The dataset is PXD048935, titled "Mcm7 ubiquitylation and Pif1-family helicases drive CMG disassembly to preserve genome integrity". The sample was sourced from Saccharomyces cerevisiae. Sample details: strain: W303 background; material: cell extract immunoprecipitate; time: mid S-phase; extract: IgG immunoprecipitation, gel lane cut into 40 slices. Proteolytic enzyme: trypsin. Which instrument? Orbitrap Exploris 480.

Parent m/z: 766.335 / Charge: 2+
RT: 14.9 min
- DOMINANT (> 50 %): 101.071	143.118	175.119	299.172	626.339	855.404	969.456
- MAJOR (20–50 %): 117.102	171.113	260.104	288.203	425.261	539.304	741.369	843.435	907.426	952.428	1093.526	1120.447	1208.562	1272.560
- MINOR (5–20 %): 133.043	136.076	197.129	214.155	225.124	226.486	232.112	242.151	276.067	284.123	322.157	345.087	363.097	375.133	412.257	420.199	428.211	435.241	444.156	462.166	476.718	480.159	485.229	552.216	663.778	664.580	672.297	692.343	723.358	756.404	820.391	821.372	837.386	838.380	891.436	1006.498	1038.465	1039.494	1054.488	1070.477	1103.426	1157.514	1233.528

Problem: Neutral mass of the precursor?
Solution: 1530.655 Da = 2 × (m/z − 1.00728).

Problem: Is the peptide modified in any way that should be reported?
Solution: Yes; carbamidomethylation on C2 and oxidation on M11.

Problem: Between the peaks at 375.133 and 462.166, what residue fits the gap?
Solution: The interval measures 87.033 and matches serine (S), residue mass 87.032.

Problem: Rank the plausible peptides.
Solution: VC(cam)DSYSQEQIM(ox)R (90%)

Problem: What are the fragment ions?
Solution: Q immonium 101.071, C(cam) immonium 133.043, Y immonium 136.076, y1 175.119, a2 232.112, b2 260.104, y2 322.157, b3 375.133, y3 435.241, b4-H2O 444.156, b4 462.166, y5 692.343, y6-CH4SO 756.404, y6 820.391, y7-CH4SO 843.435, y7 907.426, y8-CH4SO 1006.498, y8 1070.477, y9-CH4SO 1093.526, y9 1157.514, y10-CH4SO 1208.562, y10 1272.560

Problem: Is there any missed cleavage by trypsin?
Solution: Zero missed sites.

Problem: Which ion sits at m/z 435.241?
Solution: m/z 435.241 is y3: the last 3 residues (IMR), charge 1+.

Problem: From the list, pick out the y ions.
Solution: y1, y2, y3, y5, y6, y7, y8, y9 and y10.